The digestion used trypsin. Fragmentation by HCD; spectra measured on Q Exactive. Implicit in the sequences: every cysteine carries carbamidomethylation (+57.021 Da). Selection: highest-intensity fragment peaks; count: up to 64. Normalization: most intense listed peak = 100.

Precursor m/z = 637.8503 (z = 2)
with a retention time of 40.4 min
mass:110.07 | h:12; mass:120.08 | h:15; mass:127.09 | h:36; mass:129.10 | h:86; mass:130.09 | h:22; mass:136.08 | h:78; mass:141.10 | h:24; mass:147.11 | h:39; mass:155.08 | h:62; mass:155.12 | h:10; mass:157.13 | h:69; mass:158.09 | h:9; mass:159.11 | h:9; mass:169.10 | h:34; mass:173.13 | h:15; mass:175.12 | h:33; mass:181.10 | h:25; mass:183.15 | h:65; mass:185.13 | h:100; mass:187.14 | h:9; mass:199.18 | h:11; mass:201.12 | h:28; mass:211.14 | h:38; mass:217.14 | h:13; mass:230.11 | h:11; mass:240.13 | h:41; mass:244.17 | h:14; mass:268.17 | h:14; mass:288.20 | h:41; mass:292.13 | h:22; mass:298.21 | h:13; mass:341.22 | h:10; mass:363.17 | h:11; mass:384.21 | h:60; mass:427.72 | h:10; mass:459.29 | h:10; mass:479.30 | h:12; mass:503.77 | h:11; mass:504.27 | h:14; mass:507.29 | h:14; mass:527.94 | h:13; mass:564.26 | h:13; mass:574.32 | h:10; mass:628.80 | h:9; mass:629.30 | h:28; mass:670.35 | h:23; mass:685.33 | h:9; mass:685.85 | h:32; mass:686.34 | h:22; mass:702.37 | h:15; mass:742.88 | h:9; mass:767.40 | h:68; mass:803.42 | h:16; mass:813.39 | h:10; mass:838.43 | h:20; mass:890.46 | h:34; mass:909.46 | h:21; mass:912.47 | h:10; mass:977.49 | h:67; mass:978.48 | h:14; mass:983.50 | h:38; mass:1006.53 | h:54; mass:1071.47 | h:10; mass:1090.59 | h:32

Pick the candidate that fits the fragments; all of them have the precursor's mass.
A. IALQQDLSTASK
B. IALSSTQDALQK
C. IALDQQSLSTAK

Final answer: B, IALSSTQDALQK. Matches among the b and y ions: 5 for A, 10 for B and 5 for C.

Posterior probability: 0.99
Matched peaks: b2 at 185.13, y1-H2O at 129.10, a2 at 157.13, y9 at 977.49, y1 at 147.11, b10-NH3 at 983.50, y8 at 890.46, y10 at 1090.59, y1-NH3 at 130.09, y7 at 803.42, y6 at 702.37, b3 at 298.21, y5 at 574.32, y4 at 459.29